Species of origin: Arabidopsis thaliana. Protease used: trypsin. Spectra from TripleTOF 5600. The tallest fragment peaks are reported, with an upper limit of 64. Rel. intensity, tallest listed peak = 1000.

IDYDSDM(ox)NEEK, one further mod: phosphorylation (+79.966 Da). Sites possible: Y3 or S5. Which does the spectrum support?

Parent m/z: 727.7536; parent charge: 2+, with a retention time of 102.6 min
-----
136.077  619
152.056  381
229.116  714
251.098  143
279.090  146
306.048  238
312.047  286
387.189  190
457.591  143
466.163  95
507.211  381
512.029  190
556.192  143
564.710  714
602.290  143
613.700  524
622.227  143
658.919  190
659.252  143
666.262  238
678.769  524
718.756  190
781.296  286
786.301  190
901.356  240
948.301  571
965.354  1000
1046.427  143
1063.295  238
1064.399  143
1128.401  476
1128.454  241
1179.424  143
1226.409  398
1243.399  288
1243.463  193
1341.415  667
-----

Ion(s) b4 at 507.211 and y7 at 948.301: match for S5, no match for Y3. The site of modification is S5; the peptide is IDYDS(ph)DM(ox)NEEK.

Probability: 99%
Matched peaks:
immonium Y 136.077
b2 229.116
y3-H2O 387.189
b4 507.211
y9-H3PO4²⁺ 564.710
y9²⁺ 613.700
y10-H3PO4²⁺ 622.227
p-H3PO4²⁺ 678.769
p-H2O²⁺ 718.756
y6 781.296
y7 948.301
y8-H3PO4 965.354
y9-H3PO4 1128.401
y9 1226.409
y10-H3PO4 1243.463
y10 1341.415